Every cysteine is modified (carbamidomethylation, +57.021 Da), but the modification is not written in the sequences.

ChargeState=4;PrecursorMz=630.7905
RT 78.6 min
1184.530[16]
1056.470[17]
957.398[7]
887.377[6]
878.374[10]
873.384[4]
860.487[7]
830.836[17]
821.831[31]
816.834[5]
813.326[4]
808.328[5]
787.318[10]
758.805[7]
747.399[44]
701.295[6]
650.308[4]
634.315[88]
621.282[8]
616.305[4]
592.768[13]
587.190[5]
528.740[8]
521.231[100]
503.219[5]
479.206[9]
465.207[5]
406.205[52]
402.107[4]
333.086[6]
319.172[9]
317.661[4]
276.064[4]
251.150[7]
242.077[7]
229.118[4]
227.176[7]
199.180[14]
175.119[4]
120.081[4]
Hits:
1) LHFHDCFVQGCDGSLLLDSSGR 0.99
Mods: only the fixed ones | Elemental formula: C107H162N32O35S2 | Theoretical neutral mass: 2519.1322 Da | Precursor mass error: +0.3 ppm | Cleavages seen: 16 of 21 | Residues the ladder does not order: L1-H2, F3-D5, C6-F7, S20-G21
Ion assignments: 521.231: y5 | 634.315: y6 | 406.205: y4 | 747.399: y7 | 821.831: b14-H2O++ | 830.836: b14++ | 1056.470: b8 | 1184.530: b9 | 199.180: int(LL-CO) | 592.768: b9++ | 878.374: b15-H2O++ | 787.318: b13++ | 319.172: y3 | 479.206: b7++ | 528.740: b8++ | 621.282: b10++ | 251.150: b2 | 957.398: b7 | 227.176: int(LL) | 860.487: y8 | 758.805: b12++ | 333.086: int(GCD) | 887.377: b15++ | 701.295: b11++ | 503.219: y5-H2O | 650.308: b5 | 120.081: immonium F | 317.661: y6++ | 276.064: int(DC) | 229.118: int(LD) | 175.119: y1 | 616.305: y6-H2O

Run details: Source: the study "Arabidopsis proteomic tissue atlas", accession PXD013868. The sample was prepared from Arabidopsis thaliana. Recorded for this sample: strain: Columbia-0; genotype: wild type. For digestion, trypsin was used. Instrument: Q Exactive HF (fragmentation by HCD).